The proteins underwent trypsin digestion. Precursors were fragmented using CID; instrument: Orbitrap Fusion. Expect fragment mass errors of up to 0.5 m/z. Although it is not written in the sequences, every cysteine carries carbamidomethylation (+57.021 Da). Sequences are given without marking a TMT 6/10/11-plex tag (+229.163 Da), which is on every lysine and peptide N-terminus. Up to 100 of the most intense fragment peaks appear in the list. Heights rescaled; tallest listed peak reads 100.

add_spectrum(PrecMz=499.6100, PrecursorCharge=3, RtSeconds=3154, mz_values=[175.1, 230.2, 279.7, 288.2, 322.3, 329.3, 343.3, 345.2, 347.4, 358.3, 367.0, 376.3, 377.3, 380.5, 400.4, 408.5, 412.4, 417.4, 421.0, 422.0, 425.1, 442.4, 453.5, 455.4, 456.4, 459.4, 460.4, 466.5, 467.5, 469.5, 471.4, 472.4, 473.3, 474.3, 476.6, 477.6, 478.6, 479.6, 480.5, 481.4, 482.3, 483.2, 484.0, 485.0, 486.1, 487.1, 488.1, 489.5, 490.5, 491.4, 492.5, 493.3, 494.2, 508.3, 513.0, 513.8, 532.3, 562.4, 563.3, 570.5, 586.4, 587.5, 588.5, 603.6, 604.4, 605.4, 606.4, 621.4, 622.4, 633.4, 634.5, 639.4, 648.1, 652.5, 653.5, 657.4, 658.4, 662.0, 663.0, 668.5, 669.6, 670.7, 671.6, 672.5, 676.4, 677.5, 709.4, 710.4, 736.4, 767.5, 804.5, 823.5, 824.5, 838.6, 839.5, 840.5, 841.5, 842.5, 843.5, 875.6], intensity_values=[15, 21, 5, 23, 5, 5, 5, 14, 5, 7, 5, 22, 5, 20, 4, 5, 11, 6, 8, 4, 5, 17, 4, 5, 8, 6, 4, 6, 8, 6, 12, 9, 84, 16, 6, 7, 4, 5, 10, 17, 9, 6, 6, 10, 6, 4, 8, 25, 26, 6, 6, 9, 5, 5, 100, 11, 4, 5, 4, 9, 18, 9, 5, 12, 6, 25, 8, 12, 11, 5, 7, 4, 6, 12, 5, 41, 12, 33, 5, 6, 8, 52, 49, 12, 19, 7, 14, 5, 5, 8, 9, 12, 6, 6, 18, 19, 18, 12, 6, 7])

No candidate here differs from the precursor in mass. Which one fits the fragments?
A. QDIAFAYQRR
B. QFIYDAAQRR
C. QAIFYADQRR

Answer: A (QDIAFAYQRR).

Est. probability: 99%
Assignments: y1 175.1, y3 459.4, y3^2 230.2, y4 622.4, y6 840.5, y8^2 513.0, y9^2 570.5, b1 358.3, b2 473.3, b3 586.4, b4 657.4, b5 804.5, b6 875.6, b9^2 662.0, y4-17 605.4, y5-17 676.4, y6-17 823.5, b4-18 639.4, b2 isotope 474.3, b3 isotope 587.5, y4-17 isotope 606.4, b4 isotope 658.4, y5-17 isotope 677.5, y6-17 isotope 824.5